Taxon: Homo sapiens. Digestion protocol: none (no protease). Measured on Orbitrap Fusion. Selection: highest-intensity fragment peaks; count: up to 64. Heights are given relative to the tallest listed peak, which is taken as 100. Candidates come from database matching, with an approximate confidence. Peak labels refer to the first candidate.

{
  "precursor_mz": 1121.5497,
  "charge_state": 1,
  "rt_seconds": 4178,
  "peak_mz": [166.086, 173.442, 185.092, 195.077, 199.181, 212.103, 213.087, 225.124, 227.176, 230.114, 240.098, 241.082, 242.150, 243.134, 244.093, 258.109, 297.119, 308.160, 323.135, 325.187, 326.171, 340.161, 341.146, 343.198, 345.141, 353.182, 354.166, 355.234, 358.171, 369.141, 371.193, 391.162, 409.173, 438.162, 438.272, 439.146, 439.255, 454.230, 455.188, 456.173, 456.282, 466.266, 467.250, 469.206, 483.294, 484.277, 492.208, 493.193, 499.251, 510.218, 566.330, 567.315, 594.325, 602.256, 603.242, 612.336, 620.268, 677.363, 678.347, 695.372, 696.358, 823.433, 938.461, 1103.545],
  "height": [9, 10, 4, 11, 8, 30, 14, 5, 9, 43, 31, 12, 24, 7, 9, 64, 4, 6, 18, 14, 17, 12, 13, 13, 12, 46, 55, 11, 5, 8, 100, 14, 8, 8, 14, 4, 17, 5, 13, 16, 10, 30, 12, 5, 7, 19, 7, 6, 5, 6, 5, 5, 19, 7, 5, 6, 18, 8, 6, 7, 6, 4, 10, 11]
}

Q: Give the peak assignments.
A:
- 166.086: y1+
- 409.173: y3+
- 510.218: y4+
- 258.109: b2+
- 371.193: b3+
- 484.277: b4+
- 612.336: b5+
- 391.162: y3-H2O+
- 492.208: y4-H2O+
- 493.193: y4-NH3+
- 620.268: y5-H2O+
- 466.266: b4-H2O+
- 467.250: b4-NH3+
- 594.325: b5-H2O+
- 695.372: b6-H2O+
- 696.358: b6-NH3+
- 823.433: b7-H2O+
- 938.461: b8-H2O+
- 230.114: a2+
- 343.198: a3+
- 456.282: a4+
- 1103.545: p-H2O+
- 199.181: internal-LL-CO
- 225.124: internal-EL-H2O
- 227.176: internal-LL
- 242.150: internal-LQ
- 243.134: internal-EL
- 244.093: internal-QD
- 340.161: internal-QTQ-H2O
- 345.141: internal-TQD
- 355.234: internal-LLQ
- 358.171: internal-QTQ

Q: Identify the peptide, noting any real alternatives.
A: QELLQTQDF - high

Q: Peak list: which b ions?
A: b2, b3, b4 and b5.

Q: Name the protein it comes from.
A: EH domain-containing protein 1 (EHD1, Q9H4M9), residues 360 to 368.

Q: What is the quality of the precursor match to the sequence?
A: The theoretical m/z is 1121.5473, which gives an error of +2.1 ppm.